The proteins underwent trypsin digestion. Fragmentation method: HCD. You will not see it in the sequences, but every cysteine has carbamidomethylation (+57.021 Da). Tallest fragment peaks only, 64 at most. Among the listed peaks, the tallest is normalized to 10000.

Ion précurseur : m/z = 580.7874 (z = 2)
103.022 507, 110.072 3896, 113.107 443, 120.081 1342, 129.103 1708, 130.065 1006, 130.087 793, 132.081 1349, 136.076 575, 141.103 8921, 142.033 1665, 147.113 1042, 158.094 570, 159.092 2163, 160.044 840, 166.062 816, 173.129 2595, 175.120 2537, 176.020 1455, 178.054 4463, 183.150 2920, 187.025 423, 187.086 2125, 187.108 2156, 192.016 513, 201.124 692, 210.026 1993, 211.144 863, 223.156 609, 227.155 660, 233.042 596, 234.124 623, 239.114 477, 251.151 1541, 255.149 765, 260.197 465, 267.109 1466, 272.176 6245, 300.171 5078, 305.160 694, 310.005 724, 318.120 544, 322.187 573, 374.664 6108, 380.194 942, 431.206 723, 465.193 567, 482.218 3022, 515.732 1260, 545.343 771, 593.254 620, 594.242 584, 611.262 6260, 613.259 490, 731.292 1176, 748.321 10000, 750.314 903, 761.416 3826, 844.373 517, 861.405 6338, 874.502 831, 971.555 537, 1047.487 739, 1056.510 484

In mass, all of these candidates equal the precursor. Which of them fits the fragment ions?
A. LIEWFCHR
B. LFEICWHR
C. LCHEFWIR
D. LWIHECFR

Choose D, LWIHECFR.

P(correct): 99%
Peak identities: [(110.072, "H immonium"), (120.081, "F immonium"), (158.094, "y1-NH3"), (159.092, "W immonium"), (175.120, "y1"), (223.156, "int(IH-CO)"), (239.114, "int(HE-CO)"), (251.151, "int(IH)"), (267.109, "int(HE)"), (272.176, "a2"), (300.171, "b2"), (305.160, "y2-NH3"), (322.187, "y2"), (374.664, "y5^2"), (380.194, "int(IHE)"), (431.206, "y6^2"), (465.193, "y3-NH3"), (482.218, "y3"), (515.732, "y7-NH3^2"), (593.254, "y4-H2O"), (611.262, "y4"), (731.292, "y5-NH3"), (748.321, "y5"), (844.373, "y6-NH3"), (861.405, "y6"), (1047.487, "y7")]
Probable second peptide in the scan: VSPISESVLAR [z=2] - b2 187.108, y5 545.343, y7 761.416, y8 874.502, y9 971.555